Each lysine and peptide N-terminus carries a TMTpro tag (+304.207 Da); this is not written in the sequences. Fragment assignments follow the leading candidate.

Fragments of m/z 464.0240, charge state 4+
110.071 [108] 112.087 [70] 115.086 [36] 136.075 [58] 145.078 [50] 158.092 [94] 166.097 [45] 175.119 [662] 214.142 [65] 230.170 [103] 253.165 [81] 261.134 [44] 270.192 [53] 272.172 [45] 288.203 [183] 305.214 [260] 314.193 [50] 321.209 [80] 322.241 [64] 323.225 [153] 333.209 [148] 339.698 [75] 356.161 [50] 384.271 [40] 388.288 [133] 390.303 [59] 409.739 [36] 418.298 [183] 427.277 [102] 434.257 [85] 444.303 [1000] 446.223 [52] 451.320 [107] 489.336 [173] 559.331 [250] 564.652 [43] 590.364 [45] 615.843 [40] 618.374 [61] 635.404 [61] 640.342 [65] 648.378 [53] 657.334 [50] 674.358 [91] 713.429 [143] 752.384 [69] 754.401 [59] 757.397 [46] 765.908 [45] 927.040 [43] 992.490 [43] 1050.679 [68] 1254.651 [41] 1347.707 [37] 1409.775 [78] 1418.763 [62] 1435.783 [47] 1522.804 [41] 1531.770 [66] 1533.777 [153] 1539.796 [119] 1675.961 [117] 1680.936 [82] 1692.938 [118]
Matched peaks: {"444.303": "y3+", "175.119": "y1+", "305.214": "tag ion", "559.331": "y4+", "418.298": "b1+", "489.336": "b2+", "427.277": "y3-NH3+", "158.092": "y1-NH3+", "674.358": "y5+", "1409.775": "b7+", "112.087": "Imm-R-NH3", "1050.679": "b4+", "214.142": "y3-NH3++", "1418.763": "y9-NH3+", "618.374": "b3+", "390.303": "a1+", "270.192": "internal-LR", "657.334": "y5-NH3+", "314.193": "y2-NH3+", "1435.783": "y9+", "590.364": "b5++", "927.040": "parent++", "1347.707": "y8-NH3+"}
Best match: IAEKEDDLRR - 0.99
Intensity explained: 53%; Bonds covered: 8 of 9; From protein: Golgin subfamily A member 4 (Golga4, Q91VW5); Location: 2056-2065; Taxon: Mus musculus; Neutral mass: 1852.067 Da; Order not shown by the fragments: L8-R9

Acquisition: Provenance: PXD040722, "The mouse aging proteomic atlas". Taxon: Mus musculus. Sample details: strain: C57BL/6J; genotype: wild type; mixed in run: ages 6, 15, 24 and 30 months. The proteins had been digested by trypsin. Note that the instrument was Orbitrap Fusion Lumos.